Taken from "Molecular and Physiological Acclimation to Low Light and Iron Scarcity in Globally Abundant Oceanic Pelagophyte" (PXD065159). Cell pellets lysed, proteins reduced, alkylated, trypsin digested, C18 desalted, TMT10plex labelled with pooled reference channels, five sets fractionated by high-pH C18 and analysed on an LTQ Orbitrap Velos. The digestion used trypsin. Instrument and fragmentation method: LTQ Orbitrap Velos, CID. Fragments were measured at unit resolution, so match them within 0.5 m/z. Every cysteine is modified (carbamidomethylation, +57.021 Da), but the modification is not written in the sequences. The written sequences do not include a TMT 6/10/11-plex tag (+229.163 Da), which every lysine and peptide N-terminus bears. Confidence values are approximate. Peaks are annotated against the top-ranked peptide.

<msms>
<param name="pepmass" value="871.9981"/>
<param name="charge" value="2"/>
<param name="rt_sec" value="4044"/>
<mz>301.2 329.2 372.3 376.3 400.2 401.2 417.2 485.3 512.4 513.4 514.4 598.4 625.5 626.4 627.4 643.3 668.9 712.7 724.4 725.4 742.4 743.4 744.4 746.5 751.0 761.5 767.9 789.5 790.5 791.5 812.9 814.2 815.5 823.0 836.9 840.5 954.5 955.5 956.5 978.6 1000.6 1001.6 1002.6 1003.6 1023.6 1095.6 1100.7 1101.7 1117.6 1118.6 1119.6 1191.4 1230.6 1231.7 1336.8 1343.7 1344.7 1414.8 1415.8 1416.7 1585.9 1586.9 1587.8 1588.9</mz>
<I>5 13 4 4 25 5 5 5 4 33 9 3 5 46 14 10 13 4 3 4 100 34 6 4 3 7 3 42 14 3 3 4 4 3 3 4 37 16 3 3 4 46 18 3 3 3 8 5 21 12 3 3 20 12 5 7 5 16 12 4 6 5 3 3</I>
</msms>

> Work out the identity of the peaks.
301.2  a(1)
329.2  b(1)
372.3  a(2)
400.2  b(2)
401.2  b(2) isotope
417.2  y(3)
485.3  a(3)
513.4  b(3)
514.4  b(3) isotope
598.4  a(4)
626.4  b(4)
627.4  b(4) isotope
643.3  y(5)
724.4  y(6)-H2O
725.4  y(6)-NH3
742.4  y(6)
743.4  y(6) isotope
761.5  a(5)
789.5  b(5)
790.5  b(5) isotope
954.5  y(8)
955.5  y(8) isotope
1001.6  b(7)
1002.6  b(7) isotope
1100.7  b(8)
1101.7  b(8) isotope
1117.6  y(9)
1118.6  y(9) isotope
1230.6  y(10)
1231.7  y(10) isotope
1343.7  y(11)
1344.7  y(11) isotope
1414.8  y(12)
1415.8  y(12) isotope

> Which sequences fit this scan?
VAILYPDVPELER 99%